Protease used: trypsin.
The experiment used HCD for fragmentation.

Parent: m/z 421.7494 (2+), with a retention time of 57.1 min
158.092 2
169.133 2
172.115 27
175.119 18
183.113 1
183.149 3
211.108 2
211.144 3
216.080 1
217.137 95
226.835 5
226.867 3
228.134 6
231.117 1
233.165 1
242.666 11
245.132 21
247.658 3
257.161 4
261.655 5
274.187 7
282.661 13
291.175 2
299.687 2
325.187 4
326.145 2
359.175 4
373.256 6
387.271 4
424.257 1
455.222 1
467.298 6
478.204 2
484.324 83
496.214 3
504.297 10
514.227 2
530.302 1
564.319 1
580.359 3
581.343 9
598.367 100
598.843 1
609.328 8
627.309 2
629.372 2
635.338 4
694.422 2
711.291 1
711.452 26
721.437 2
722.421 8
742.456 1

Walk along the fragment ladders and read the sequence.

Neutral mass 841.484 Da (precursor m/z 421.7494, 2+).

y-ion series, C-terminus onward, starting at 19.018 (water plus a proton):
y1 175.119: +156.101 = R
y2 274.187: +99.068 = V
y3 387.271: +113.084 = L/I
y4 484.324: +97.053 = P
y5 598.367: +114.043 = N
y6 711.452: +113.085 = L/I
The last y ion falls 131.04 short of MH+, which corresponds to M

b-ion ladder, read starting at the N-terminus, from a single proton (1.007):
b2 245.132: +244.125 = a gap that could be F + P, or L/I + M
b3 359.175: +114.043 = N

For the matched peptide, MLNPIVR, the calculated mass is 841.484 Da. The steps do not tell L from I, so the letters chosen there are not shown by the ladders.

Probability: 99%
Peaks accounted for:
mz,ion
158.09,y1-NH3
175.12,y1
183.15,PI-CO internal
211.14,PI internal
217.14,a2
228.13,LN internal
242.67,y4^2
245.13,b2
257.16,y2-NH3
274.19,y2
291.18,y5-NH3^2
299.69,y5^2
325.19,LNP internal
359.18,b3
387.27,y3
424.26,NPIV internal
467.30,y4-NH3
484.32,y4
581.34,y5-NH3
598.37,y5
694.42,y6-NH3
711.45,y6